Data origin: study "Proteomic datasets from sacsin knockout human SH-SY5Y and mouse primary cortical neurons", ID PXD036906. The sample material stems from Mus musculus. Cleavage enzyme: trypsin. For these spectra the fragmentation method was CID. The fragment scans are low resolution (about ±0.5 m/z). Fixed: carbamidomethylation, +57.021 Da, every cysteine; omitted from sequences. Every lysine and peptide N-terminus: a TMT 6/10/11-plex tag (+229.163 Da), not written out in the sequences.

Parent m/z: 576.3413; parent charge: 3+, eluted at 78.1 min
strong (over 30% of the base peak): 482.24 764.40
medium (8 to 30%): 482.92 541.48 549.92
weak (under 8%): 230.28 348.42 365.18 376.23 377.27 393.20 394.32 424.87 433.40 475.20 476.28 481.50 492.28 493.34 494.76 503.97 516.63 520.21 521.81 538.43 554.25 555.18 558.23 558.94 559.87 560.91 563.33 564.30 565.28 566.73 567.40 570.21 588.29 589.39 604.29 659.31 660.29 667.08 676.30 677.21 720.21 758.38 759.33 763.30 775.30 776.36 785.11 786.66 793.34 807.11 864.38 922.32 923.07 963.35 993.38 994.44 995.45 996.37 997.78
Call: KGFGDPFSGK, high, 99%
Mass error: -0.1 ppm; Share of listed intensity explained: 43%; Cleavages seen: 4 of 9; From protein: Epidermal growth factor receptor substrate 15-like 1 (Eps15l1, Q60902); Organism: Mus musculus
Ions assigned:
ion	m/z
y1	376.23
y1 isotope	377.27
y2	433.40
b5^2	482.24
y3	520.21
y5	764.40